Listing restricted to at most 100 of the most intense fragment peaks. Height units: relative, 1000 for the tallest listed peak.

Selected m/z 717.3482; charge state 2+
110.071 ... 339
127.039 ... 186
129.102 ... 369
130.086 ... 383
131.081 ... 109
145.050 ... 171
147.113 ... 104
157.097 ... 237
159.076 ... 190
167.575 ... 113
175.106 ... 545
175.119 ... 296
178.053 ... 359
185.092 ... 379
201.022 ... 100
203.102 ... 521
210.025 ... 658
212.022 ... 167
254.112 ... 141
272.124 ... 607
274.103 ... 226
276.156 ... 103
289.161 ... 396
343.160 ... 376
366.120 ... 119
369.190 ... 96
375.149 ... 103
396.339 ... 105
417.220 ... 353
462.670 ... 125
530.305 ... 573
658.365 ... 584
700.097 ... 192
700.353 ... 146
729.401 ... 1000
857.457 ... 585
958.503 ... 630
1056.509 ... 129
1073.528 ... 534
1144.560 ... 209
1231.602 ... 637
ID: TTSADTQAQLQNR [0.90]
PTMs: none; Formula: C56H96N20O24; Calculated monoisotopic mass: 1432.6906 Da; Precursor mass error: -6.1 ppm; Share of listed intensity explained: 68%; Backbone bonds with an ion: 11 of 12; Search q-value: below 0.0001; Observed mass: 1432.682 Da
Fragment assignments: 131.081 -> internal SA-CO | 159.076 -> internal SA | 175.106 -> a2 | 175.119 -> y1 | 185.092 -> b2-H2O | 203.102 -> b2 | 272.124 -> b3-H2O | 274.103 -> internal SAD | 289.161 -> y2 | 343.160 -> b4-H2O | 375.149 -> internal TSAD | 417.220 -> y3 | 530.305 -> y4 | 658.365 -> y5 | 729.401 -> y6 | 857.457 -> y7 | 958.503 -> y8 | 1056.509 -> y9-NH3 | 1073.528 -> y9 | 1144.560 -> y10 | 1231.602 -> y11

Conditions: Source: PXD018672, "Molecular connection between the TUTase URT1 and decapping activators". Sample from Arabidopsis thaliana. Protease for the digest: trypsin.